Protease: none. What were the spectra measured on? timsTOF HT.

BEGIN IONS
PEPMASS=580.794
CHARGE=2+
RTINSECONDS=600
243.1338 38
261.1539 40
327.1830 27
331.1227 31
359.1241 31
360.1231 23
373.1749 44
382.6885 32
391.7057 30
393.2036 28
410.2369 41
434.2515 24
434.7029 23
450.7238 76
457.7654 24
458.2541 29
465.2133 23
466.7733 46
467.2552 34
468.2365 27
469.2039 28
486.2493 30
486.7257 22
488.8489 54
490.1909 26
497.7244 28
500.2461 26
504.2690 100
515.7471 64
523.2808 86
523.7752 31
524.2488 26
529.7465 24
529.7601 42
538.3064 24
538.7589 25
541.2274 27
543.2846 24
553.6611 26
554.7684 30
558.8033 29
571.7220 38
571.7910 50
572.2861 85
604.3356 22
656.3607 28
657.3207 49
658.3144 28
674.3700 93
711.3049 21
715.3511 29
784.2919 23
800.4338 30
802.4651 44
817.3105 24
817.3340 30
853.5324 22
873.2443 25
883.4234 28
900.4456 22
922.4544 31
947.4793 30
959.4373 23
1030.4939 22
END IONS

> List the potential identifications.
1) DDQKAVKDEL | 99%

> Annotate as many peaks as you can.
243.13 [y2-H2O], 331.12 [a3], 359.12 [b3], 373.17 [internal-KDE], 393.20 [b7++], 450.72 [b8++], 469.20 [b4-H2O], 486.25 [y4-H2O], 504.27 [y4], 523.28 [y9++], 541.23 [b5-NH3], 571.79 [parent-H2O++], 572.29 [parent-NH3++], 656.36 [y6-H2O], 657.32 [b6], 674.37 [y6], 802.47 [y7], 883.42 [b8-NH3], 900.45 [b8]

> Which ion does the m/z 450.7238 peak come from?
m/z 450.7238 is assigned as b8++, that is, the first 8 residues (DDQKAVKD), charge 2+.

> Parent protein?
Protein disulfide-isomerase (P4hb, P09103), residues 500 to 509.

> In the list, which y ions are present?
y4, y6, y7 and y9.